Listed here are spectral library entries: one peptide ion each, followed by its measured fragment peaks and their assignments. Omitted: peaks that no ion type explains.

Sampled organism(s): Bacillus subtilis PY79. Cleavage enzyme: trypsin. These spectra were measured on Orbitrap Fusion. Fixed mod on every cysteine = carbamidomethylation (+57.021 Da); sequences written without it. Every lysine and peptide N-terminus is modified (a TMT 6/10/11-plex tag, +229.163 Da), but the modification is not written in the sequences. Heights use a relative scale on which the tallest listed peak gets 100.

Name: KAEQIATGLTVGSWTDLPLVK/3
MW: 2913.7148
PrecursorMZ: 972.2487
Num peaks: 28
159.092 10 immonium W
183.150 4 internal LP-CO
201.124 3 internal TV
211.145 6 internal LP
230.171 29 cleaved tag
274.120 2 internal SW
376.277 42 y1
475.346 27 y2
587.430 5 b1
588.431 10 y3
591.870 8 b7-H2O++
685.485 89 y4
736.453 16 b10++
787.512 26 b3
798.569 13 y5
887.575 5 a4
913.601 8 y6
915.573 76 b4
1000.665 20 a5
1014.646 12 y7
1028.657 62 b5
1099.693 65 b6
1200.732 50 b7
1239.755 28 b8-H2O
1257.758 100 b8
1342.854 19 a9
1370.849 44 b9
1453.885 48 b10-H2O
Match confidence: 0.99

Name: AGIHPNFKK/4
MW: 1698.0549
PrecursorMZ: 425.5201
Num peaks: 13
110.071 100 immonium H
120.081 6 immonium F
230.171 68 cleaved tag
273.213 7 a1
301.208 5 b1
358.230 29 b2
376.277 59 y1
443.319 19 a3
471.315 20 b3
580.380 4 a4
608.372 4 b4
880.605 7 y3
994.649 17 y4
Match confidence: 0.99